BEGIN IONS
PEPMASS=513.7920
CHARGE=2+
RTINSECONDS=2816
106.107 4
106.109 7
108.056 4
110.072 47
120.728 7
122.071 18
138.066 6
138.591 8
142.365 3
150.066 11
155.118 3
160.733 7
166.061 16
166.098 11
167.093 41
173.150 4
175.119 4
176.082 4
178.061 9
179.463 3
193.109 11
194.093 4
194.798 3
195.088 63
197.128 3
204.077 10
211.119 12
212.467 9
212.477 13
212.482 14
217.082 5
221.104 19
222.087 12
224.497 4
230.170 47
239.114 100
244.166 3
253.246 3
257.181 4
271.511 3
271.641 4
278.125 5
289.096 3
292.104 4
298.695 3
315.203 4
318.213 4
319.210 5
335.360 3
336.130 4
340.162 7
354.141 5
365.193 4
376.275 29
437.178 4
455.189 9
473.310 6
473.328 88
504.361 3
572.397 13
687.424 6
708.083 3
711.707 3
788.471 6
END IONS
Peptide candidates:
1. THTDVPK(+229.16) (98%)
Calculated monoisotopic mass: 1025.5708 Da; Precursor error: -1.4 ppm; Bond coverage: 5 of 6; Protein match: Zinc finger protein pita (pita, Q95RQ8); Protein positions: 363-369; Observed mass: 1025.569 Da
Peaks accounted for: b2 (239.11), y2 (473.33), imm H (110.07), whole tag (230.17), y1 (376.28), b2-H2O (221.10), y3 (572.40), a2 (211.12), b4 (455.19), b3 (340.16), y5 (788.47), y4 (687.42), internal HTD (354.14), internal TD (217.08), b4-H2O (437.18), internal HTD-H2O (336.13), internal VP (197.13)

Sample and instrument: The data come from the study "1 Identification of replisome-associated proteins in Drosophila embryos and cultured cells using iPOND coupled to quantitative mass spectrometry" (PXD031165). Source organism: Drosophila melanogaster. Sample details: material: whole embryos; time: 3-5 h after egg laying (post-MZT); extract: iPOND streptavidin pull-down of EdU-labelled nascent chromatin; multiplexed conditions: EdU pulse and thymidine chase replicates. The proteins underwent trypsin digestion. The fragments were produced by HCD.